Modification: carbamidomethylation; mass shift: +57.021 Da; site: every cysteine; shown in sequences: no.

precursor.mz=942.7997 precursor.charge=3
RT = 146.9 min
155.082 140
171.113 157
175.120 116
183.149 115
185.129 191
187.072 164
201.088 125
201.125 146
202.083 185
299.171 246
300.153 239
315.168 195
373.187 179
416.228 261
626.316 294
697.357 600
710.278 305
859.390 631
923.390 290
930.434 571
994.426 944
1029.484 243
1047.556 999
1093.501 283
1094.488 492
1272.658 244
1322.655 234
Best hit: LANPETAPDIVAELGELVANVDDTM(ox)GR
Probability correct: 90%
Chemical formula: C119H196N32O45S
Mass error: +0.7 ppm
Bonds covered: 9 of 26
Source protein: Beta subunit of clathrin adaptor complex AP2 (APB2, B8C1G4)
Position in protein: 395-421
Observed mass: 2825.377 Da
Marked peaks:
m/z 175.12: y1
m/z 185.13: b2
m/z 299.17: b3
m/z 416.23: y4-CH4SO
m/z 626.32: b6
m/z 697.36: b7
m/z 710.28: y6
m/z 859.39: y8-CH4SO
m/z 923.39: y8
m/z 930.43: y9-CH4SO
m/z 994.43: y9
m/z 1093.50: y10

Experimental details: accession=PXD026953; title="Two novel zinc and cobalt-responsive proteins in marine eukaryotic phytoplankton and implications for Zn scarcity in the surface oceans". Conditions of this sample: organism: Thalassiosira pseudonana; strain: CCMP1335; material: whole cells; treatment: cobalt added (no zinc); time: log phase; medium: EDTA-buffered trace metal seawater medium. Proteins were cut into peptides with trypsin. Acquisition instrument: Q Exactive.